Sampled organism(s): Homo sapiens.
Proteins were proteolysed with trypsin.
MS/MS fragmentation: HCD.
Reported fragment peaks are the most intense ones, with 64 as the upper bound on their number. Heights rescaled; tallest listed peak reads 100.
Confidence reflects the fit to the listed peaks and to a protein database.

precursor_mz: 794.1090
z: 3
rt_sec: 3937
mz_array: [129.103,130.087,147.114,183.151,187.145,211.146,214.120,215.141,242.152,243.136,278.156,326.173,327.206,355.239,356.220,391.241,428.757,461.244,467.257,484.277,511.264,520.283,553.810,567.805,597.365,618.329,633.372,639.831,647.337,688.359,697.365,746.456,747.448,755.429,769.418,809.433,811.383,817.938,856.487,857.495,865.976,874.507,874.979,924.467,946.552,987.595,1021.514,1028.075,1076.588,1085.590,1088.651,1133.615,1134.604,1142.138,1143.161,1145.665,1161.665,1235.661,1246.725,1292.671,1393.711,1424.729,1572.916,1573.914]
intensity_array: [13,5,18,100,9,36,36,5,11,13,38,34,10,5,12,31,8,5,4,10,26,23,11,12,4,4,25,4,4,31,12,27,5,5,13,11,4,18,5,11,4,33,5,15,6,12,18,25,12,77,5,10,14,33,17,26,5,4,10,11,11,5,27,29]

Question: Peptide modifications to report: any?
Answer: Nope.

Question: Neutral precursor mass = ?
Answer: 2379.305 Da [(m/z − 1.00728) × 3].

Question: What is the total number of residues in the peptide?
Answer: It contains 20 residues.

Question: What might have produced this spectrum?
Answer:
  PLDYYRVNLTGTIQLLEIMK, 99%

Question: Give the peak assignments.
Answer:
147.114  y1
278.156  y2
391.241  y3
520.283  y4
633.372  y5
746.456  y6
874.507  y7
987.595  y8
1088.651  y9
1145.665  y10
1246.725  y11
1572.916  y14
946.552  y16++
1028.075  y17++
1085.590  y18++
1142.138  y19++
211.146  b2
326.173  b3
1021.514  b8
511.264  b8++
1134.604  b9
567.805  b9++
1235.661  b10
618.329  b10++
1292.671  b11
1393.711  b12
697.365  b12++
817.938  b14++
129.103  y1-H2O
130.087  y1-NH3
857.495  y7-NH3
428.757  y7-H2O++
1076.588  y18-H2O++
1133.615  y19-NH3++
688.359  b12-H2O++
809.433  b14-NH3++
865.976  b15-NH3++
183.151  a2
187.145  internal-LT-CO
214.120  internal-VN
215.141  internal-LT
242.152  internal-IQ
243.136  internal-LE
327.206  internal-VNL
355.239  internal-IQL
356.220  internal-LLE
1573.914  y14 M+1

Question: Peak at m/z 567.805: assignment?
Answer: m/z 567.805 is labelled b9++, which refers to the first 9 residues (PLDYYRVNL), charge 2+.

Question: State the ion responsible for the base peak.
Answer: The ion a2 accounts for m/z 183.151: the first 2 residues (PL), charge 1+, minus CO.